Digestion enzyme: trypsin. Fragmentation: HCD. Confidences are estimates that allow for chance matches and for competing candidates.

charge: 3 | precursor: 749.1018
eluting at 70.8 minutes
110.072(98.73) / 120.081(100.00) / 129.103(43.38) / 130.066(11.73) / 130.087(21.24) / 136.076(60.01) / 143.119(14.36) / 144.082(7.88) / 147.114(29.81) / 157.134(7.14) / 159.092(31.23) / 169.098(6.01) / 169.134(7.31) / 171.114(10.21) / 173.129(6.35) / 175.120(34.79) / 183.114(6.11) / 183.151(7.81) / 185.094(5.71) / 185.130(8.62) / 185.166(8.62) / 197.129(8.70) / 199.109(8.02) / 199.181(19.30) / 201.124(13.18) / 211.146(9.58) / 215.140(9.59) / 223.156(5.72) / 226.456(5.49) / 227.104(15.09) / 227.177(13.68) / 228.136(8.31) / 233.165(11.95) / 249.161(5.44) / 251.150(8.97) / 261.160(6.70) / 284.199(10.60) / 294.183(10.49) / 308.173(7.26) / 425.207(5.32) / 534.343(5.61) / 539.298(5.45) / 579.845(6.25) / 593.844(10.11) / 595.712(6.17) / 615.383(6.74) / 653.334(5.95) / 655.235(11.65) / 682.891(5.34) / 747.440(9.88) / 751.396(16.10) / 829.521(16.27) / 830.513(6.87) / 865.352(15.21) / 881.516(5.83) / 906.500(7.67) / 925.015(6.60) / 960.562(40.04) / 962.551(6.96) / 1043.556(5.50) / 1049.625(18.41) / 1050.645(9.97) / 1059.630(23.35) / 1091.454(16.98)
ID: ILGIHLFSPAHVMTLVEIVR 99%
Chemical formula: C105H173N27O25S
Precursor error: +0.8 ppm
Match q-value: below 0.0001
Observed mass: 2244.284 Da
Order not fixed by the main ion series: L6-S8, P9-A10, T14-L15, V16-V19
Annotated peaks: 110.072 imm. H | 120.081 imm. F | 143.119 internal LG-28 | 169.098 internal PA | 171.114 internal LG | 175.120 y1 | 185.094 internal SP | 197.129 internal TL-18 | 199.181 a2 | 215.140 internal TL | 223.156 internal IH-28 | 227.177 b2 | 233.165 internal LF-28 | 251.150 internal IH | 261.160 internal LF | 284.199 b3 | 308.173 internal GIH | 534.343 b5 | 593.844 b11^2 | 615.383 y5 | 682.891 y12^2 | 829.521 y7 | 925.015 y16^2 | 960.562 y8 | 1049.625 b10 | 1059.630 y9